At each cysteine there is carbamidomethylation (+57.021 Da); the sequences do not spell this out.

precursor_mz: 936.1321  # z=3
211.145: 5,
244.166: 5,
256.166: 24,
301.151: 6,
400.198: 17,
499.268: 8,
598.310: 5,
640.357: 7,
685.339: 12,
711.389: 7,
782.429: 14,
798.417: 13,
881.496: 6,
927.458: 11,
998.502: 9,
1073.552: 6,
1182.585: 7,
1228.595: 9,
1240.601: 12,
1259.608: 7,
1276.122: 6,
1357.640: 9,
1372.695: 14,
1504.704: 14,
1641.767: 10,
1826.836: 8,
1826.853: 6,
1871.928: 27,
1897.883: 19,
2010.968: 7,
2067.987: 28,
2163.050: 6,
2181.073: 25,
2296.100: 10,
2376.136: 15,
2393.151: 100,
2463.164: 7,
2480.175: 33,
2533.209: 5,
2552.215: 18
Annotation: 598.310 -> y5 | 685.339 -> y6 | 798.417 -> y7 | 927.458 -> y8 | 998.502 -> y9 | 1228.595 -> y11 | 1357.640 -> y12 | 1504.704 -> y13 | 1641.767 -> y14 | 1826.836 -> y16 | 1897.883 -> y17 | 2010.968 -> y18 | 2067.987 -> y19 | 2181.073 -> y20 | 2393.151 -> y22 | 2480.175 -> y23 | 1240.601 -> y23^2 | 1276.122 -> y24^2 | 256.166 -> b3 | 2296.100 -> b23 | 2163.050 -> y20-H2O | 2376.136 -> y22-NH3 | 2463.164 -> y23-NH3 | 2533.209 -> y24-H2O
Candidates, best first: {"AALASPDLGLAGQHFETEAELSSAQHR": "99%"}
PTMs: none
Monoisotopic mass: 2805.3682 Da
Mass error: +2.2 ppm
Backbone bonds with an ion: 18 of 26
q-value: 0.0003
Protein match: Putative T7SS secretion signal domain-containing protein (SRIMR7_32845, A0ABY3Z9G0)
Location: 121-147
Species: Streptomyces rimosus
Order taken from the database: A1-L3, P6-D7, G12-Q13, T17-E18, A24-R27

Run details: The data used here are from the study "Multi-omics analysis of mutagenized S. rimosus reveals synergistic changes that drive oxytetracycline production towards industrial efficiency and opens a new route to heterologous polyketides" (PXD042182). Sample from Streptomyces rimosus subsp. rimosus. Recorded for this sample: material: cells. Peptides were produced with trypsin as the protease. For these measurements the instrument was Q Exactive HF. Fragments with a clear isotope pattern were recalculated as singly charged ions.